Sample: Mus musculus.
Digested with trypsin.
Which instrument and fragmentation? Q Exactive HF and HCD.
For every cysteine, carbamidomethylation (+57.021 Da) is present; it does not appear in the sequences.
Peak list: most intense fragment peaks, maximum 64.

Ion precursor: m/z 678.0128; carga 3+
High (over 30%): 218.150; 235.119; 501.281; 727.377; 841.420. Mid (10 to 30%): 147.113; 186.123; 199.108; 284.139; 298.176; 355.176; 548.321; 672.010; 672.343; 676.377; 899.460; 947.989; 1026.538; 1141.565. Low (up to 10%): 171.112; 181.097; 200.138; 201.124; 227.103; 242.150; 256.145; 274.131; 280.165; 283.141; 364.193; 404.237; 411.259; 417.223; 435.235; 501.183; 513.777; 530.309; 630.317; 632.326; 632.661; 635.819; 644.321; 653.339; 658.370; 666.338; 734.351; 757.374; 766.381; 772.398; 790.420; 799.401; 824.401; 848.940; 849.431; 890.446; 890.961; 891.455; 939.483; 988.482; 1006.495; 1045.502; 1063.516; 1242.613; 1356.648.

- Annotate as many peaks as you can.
  235.119: b2+
501.281: y4+
727.377: y6+
841.420: y7+
218.150: y2+
147.113: y1+
672.343: p-NH3+++
186.123: GK internal
284.139: PW internal
947.989: y17++
1026.538: y9+
672.010: p-H2O+++
676.377: b6+
548.321: b5+
298.176: PTV internal
1141.565: y10+
199.108: PT internal
355.176: PWA internal
899.460: y16++
1356.648: y12+
799.401: y14++
256.145: PW-CO internal
988.482: b9-H2O+
1063.516: b10+
1006.495: b9+
181.097: PT-H2O internal
280.165: PTV-H2O internal
766.381: b14++
632.661: y17+++ 13C
644.321: b12-H2O++
790.420: b7+
435.235: b4+
227.103: PE internal
1242.613: y11+
757.374: b14-H2O++
171.112: PT-CO internal
201.124: y2-NH3+
411.259: PTVL internal
632.326: y17+++
824.401: y7-NH3+
530.309: b5-H2O+
417.223: b4-H2O+
630.317: y5+
848.940: y15++
890.446: y16-H2O++
513.777: y9++
658.370: b6-H2O+
939.483: y17-NH3++
200.138: y2-H2O+
364.193: y6++
1045.502: b10-H2O+
734.351: y13-NH3++
242.150: LQ internal

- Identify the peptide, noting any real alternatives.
  HPTVLQNTDGKNPEPWAK
Assignment confidence: very high